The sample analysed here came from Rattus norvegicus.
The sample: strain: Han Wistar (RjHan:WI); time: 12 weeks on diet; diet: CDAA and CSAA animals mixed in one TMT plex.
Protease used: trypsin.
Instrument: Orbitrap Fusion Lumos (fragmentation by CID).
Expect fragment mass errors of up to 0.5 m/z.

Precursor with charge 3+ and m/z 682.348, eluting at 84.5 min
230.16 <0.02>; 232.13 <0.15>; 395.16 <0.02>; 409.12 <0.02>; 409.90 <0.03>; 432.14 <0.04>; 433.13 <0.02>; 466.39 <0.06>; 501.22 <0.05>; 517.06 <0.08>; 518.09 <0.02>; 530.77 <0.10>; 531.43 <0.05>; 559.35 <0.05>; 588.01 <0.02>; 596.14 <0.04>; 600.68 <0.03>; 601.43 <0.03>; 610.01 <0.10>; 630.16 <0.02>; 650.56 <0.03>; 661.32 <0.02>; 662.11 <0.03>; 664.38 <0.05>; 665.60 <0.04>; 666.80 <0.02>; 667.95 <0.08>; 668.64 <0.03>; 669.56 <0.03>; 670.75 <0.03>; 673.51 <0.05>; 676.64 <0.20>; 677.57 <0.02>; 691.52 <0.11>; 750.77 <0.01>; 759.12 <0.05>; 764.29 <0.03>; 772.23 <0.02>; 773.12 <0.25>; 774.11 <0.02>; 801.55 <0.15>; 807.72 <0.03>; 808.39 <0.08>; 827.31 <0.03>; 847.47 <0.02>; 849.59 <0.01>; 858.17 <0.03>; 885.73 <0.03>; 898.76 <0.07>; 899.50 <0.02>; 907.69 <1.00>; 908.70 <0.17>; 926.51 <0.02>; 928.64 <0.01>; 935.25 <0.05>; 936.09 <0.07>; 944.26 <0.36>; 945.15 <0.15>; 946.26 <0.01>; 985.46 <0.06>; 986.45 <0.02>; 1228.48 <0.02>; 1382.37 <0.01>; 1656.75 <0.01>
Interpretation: [+229.1629]-TK[+229.1629]ENEGTYYGPDGR, 99%
Formula: C83[13C]8H139N21[15N]2O30; Share of listed intensity explained: 56%; Bonds covered: 11 of 13; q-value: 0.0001; Protein: Ceruloplasmin (Cp, P13635); Position in protein: 482-495; Organism: Rattus norvegicus; Measured neutral mass: 2044.022 Da; Peptide ends: one end was not made by the enzyme; Stretches of unproven order: K2-E3, P11-D12
Labelled peaks:
230.16 <0.02> <none>; 232.13 <0.15> <y2>; 395.16 <0.02> <none>; 409.12 <0.02> <none>; 409.90 <0.03> <none>; 432.14 <0.04> <none>; 433.13 <0.02> <none>; 466.39 <0.06> <b4²⁺>; 501.22 <0.05> <y5>; 517.06 <0.08> <none>; 518.09 <0.02> <none>; 530.77 <0.10> <b5²⁺>; 531.43 <0.05> <none>; 559.35 <0.05> <b6²⁺>; 588.01 <0.02> <none>; 596.14 <0.04> <none>; 600.68 <0.03> <none>; 601.43 <0.03> <none>; 610.01 <0.10> <b7²⁺>; 630.16 <0.02> <none>; 650.56 <0.03> <none>; 661.32 <0.02> <none>; 662.11 <0.03> <none>; 664.38 <0.05> <y6>; 665.60 <0.04> <none>; 666.80 <0.02> <none>; 667.95 <0.08> <none>; 668.64 <0.03> <none>; 669.56 <0.03> <none>; 670.75 <0.03> <none>; 673.51 <0.05> <none>; 676.64 <0.20> <p-H2O³⁺>; 677.57 <0.02> <none>; 691.52 <0.11> <b8²⁺>; 750.77 <0.01> <none>; 759.12 <0.05> <none>; 764.29 <0.03> <none>; 772.23 <0.02> <none>; 773.12 <0.25> <b9²⁺>; 774.11 <0.02> <none>; 801.55 <0.15> <b10²⁺>; 807.72 <0.03> <none>; 808.39 <0.08> <none>; 827.31 <0.03> <y7>; 847.47 <0.02> <none>; 849.59 <0.01> <none>; 858.17 <0.03> <y13²⁺>; 885.73 <0.03> <none>; 898.76 <0.07> <none>; 899.50 <0.02> <none>; 907.69 <1.00> <b12²⁺>; 908.70 <0.17> <none>; 926.51 <0.02> <none>; 928.64 <0.01> <none>; 935.25 <0.05> <none>; 936.09 <0.07> <b13²⁺>; 944.26 <0.36> <none>; 945.15 <0.15> <none>; 946.26 <0.01> <none>; 985.46 <0.06> <y9>; 986.45 <0.02> <y9 13C>; 1228.48 <0.02> <y11>; 1382.37 <0.01> <none>; 1656.75 <0.01> <none>